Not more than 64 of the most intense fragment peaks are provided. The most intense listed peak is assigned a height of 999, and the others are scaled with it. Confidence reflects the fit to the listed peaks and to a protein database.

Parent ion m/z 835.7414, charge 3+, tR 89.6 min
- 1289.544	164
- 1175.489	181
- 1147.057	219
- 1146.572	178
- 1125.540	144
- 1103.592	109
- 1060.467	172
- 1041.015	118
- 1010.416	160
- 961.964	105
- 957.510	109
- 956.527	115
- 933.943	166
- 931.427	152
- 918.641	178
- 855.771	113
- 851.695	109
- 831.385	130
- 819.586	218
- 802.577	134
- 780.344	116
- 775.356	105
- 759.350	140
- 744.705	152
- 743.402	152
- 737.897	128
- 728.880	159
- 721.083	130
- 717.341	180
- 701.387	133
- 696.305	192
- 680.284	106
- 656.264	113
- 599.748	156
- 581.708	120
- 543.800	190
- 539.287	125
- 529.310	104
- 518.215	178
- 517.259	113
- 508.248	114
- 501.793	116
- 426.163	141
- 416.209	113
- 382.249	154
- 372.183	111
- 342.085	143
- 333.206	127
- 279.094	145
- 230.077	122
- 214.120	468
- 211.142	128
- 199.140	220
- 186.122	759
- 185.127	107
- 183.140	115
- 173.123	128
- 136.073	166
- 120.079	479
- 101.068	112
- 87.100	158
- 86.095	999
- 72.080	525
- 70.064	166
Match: NVPIK(+43.01)FDVFINDEDDALTGPDK [doubtful, 35%]
Neutral mass: 2504.202 Da
Identified fragments:
ion	m/z
Imm-L/I	86.095
a2	186.122
Imm-V	72.080
Imm-F	120.079
b2	214.120
y11	1175.489
y20²⁺	1146.572
y10	1060.467
Imm-P	70.064
y12	1289.544
Imm-L/I iso1	87.100
y9	931.427
y7	701.387
internal-PI	211.142
internal-ND	230.077
b8	956.527
y5	517.259
y4	416.209
b9	1103.592
internal-AL	185.127
y14²⁺	775.356
internal-PIK(+43.01)F	529.310

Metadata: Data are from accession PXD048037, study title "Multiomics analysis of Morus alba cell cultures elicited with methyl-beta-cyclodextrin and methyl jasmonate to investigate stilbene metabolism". Derived from Morus alba. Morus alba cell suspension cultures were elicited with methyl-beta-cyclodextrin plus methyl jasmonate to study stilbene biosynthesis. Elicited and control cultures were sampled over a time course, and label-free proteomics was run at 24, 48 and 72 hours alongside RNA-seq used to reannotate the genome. Sample details: material: suspension culture cells; extract: total protein, phenol extraction, tryptic digest. enzyme=trypsin. Instrument and fragmentation method: 6550 iFunnel Q-TOF LC/MS, CID.